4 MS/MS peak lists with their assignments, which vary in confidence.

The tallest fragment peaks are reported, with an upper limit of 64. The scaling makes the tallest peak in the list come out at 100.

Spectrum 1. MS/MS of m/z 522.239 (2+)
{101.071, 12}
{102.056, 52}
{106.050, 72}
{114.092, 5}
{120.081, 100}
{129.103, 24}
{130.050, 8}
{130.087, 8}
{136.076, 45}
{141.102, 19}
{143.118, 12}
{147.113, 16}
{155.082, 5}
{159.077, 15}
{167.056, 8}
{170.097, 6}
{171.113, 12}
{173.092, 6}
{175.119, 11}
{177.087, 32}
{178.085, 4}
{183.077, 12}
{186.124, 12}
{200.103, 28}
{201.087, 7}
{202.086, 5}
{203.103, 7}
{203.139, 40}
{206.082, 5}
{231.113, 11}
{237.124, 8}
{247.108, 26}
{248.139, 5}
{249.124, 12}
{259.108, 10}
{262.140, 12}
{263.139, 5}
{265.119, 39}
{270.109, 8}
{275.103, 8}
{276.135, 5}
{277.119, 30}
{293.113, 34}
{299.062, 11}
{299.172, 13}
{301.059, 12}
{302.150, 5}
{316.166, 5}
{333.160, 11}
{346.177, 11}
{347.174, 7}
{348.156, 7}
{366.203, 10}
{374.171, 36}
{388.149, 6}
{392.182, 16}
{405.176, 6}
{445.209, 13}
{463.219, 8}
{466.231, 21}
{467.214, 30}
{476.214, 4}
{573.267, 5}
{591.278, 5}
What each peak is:
y1 106.050
y2 177.087
b2 293.113
b3 392.182
b4 463.219
b5 591.278
y2-H2O 159.077
b2-H2O 275.103
b3-H2O 374.171
b4-H2O 445.209
b5-H2O 573.267
a1 102.056
a2 265.119
internal VA-CO 143.118
internal VA 171.113
internal EA-CO 173.092
internal EA-H2O 183.077
internal AQ 200.103
internal EA 201.087
internal QF-CO 248.139
internal FE-CO 249.124
internal FE-H2O 259.108
internal YV 263.139
internal QF 276.135
internal FE 277.119
internal VAQ 299.172
internal AQF 347.174
internal FEA 348.156
internal QFE 405.176
internal AQFE 476.214
Q immonium 101.071
F immonium 120.081
Y immonium 136.076
Best match: EYVAQFEAS
Conf.: very strong

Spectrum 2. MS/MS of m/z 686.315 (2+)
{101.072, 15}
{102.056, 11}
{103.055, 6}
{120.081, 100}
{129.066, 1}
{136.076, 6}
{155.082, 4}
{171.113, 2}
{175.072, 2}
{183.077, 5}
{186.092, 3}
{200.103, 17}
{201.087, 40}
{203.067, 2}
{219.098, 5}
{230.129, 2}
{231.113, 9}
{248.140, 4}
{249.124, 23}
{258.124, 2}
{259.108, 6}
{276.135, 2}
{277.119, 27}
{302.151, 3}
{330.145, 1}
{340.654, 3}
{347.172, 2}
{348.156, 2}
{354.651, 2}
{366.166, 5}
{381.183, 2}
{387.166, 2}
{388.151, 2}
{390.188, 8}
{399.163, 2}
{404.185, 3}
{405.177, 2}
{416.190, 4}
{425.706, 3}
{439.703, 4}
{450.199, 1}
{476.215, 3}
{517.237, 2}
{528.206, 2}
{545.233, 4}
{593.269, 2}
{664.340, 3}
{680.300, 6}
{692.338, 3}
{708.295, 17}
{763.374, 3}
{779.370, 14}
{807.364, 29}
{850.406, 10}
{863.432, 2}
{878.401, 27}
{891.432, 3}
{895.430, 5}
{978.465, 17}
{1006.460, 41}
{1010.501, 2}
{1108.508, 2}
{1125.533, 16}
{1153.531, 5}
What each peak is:
y2 219.098
y3 366.166
b2 203.067
b4 416.190
b5 545.233
b6 708.295
b6^2 354.651
b7 807.364
b7^2 404.185
b8 878.401
b8^2 439.703
b9 1006.460
b10 1153.531
y2-H2O 201.087
y3-H2O 348.156
y4-H2O 476.215
b4-NH3 399.163
b5-NH3 528.206
a2 175.072
a5 517.237
a6 680.300
a7 779.370
a8 850.406
a9 978.465
a10 1125.533
internal VA 171.113
internal AQ 200.103
internal QF-CO 248.140
internal FE-CO 249.124
internal FE-H2O 259.108
internal QF 276.135
internal FE 277.119
internal AQF 347.172
internal QFE-H2O 387.166
internal QFE 405.177
Q immonium 101.072
E immonium 102.056
F immonium 120.081
Y immonium 136.076
Best match: DSGREYVAQFEA
Conf.: very strong

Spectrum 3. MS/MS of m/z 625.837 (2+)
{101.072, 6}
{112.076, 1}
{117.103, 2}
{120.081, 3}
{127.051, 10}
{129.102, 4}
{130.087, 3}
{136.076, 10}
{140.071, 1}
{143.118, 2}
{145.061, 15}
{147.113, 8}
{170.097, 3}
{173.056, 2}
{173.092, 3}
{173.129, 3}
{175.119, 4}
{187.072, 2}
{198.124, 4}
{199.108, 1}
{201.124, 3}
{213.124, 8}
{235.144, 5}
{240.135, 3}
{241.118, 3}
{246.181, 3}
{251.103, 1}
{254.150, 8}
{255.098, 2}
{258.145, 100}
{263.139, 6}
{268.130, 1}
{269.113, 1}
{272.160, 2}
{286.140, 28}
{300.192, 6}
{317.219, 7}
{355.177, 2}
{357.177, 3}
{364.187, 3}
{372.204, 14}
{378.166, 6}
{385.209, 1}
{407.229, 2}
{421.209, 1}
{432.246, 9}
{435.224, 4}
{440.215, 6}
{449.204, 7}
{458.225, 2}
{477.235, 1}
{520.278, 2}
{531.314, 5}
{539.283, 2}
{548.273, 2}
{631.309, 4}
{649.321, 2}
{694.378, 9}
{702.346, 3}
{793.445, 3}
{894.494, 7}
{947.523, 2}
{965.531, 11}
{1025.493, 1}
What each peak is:
y1 147.113
y2 246.181
y3 317.219
y4 432.246
y5 531.314
y6 694.378
y7 793.445
y8 894.494
y9 965.531
b1 173.056
b2 286.140
b3 357.177
b4 458.225
y1-H2O 129.102
y1-NH3 130.087
y3-NH3 300.192
y9-H2O 947.523
b2-H2O 268.130
b4-H2O 440.215
b5-H2O 539.283
b6-H2O 702.346
a1 145.061
a2 258.145
internal AT 173.092
internal TV-CO 173.129
internal DA 187.072
internal TV 201.124
internal VY-CO 235.144
internal ATV-H2O 254.150
internal VY 263.139
internal ATV 272.160
internal TVY 364.187
internal YVD 378.166
internal VDAV 385.209
internal ATVY 435.224
internal YVDA 449.204
internal VYVD 477.235
Y immonium 136.076
Best match: [Carbamidomethyl]-DLATVYVDAVK
Conf.: moderate
Could also be: D[Carbamidomethyl]LATVYVDAVK [very weak]
These differ only in where the modification sits.

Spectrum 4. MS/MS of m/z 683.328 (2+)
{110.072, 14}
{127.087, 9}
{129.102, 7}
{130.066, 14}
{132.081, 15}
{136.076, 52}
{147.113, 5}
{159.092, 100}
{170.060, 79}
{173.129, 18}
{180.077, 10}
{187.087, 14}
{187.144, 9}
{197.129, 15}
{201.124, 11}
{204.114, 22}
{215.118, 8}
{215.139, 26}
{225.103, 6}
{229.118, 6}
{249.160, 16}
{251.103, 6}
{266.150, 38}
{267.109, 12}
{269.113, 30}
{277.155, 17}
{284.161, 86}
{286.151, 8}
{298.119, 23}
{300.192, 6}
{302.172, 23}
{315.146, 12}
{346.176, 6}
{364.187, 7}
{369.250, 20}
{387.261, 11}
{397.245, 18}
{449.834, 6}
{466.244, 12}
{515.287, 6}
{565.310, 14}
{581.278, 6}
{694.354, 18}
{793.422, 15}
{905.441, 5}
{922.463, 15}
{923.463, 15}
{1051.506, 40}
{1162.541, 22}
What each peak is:
y3 466.244
y4 565.310
y5 694.354
y6 793.422
y7 922.463
y8 1051.506
b2 315.146
y2-NH3 286.151
y7-NH3 905.441
y9-NH3 1162.541
y9-H2O^2 581.278
b2-NH3 298.119
Y immonium 136.076
W immonium 159.092
y7+i 923.463
Best match: WQEEVEVYRQ
Conf.: very strong

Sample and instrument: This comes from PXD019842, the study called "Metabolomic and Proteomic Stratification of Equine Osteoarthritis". Material from Equus caballus was analysed. The peptides come from proteins digested with trypsin. The measurements were made on Q Exactive.